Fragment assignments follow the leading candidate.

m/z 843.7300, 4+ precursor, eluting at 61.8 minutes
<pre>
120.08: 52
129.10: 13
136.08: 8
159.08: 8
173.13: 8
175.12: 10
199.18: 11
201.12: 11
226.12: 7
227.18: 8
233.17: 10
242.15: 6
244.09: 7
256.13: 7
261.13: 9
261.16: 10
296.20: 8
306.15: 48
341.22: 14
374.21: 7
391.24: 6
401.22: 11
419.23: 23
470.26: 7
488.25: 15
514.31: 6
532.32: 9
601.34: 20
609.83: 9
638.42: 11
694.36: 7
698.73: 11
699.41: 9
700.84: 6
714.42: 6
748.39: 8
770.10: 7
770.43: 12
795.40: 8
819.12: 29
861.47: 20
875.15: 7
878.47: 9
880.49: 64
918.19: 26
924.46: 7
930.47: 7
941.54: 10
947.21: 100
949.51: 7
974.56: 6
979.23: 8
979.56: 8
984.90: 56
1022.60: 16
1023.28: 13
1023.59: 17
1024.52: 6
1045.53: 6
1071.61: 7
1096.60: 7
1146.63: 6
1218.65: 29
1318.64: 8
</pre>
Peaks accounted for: 120.08 [imm F], 159.08 [b2], 173.13 [internal LS-CO], 175.12 [y1], 199.18 [internal LL-CO], 201.12 [internal LS], 227.18 [internal LL], 233.17 [internal FL-CO], 261.16 [internal FL], 306.15 [b3], 341.22 [internal GLVA], 391.24 [a4], 401.22 [b4-H2O], 419.23 [b4], 514.31 [b5-H2O], 532.32 [b5], 601.34 [b6-H2O], 638.42 [y5], 698.73 [y19 3+], 714.42 [b7-H2O], 770.10 [y21 3+], 770.43 [y14 2+], 819.12 [y22 3+], 880.49 [y24 3+], 918.19 [y25 3+], 947.21 [y26 3+], 984.90 [y27 3+], 1022.60 [y28 3+], 1045.53 [b20-NH3 2+], 1071.61 [y29 3+], 1096.60 [y20-NH3 2+]
Interpretation: SAFLLSILAFVDMVARPSMGLVANTKPIRPR as its M+1 isotope [85%]; else other [15%]
Molecular formula: C153H256N42O39S2 | Monoisotopic mass: 3369.8781 Da | Explained intensity: 67% | Cleavages seen: 12 of 30 | Taxon: Homo sapiens

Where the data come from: The origin of the sample is Homo sapiens. The enzyme used for digestion was trypsin. The method of fragmentation was HCD.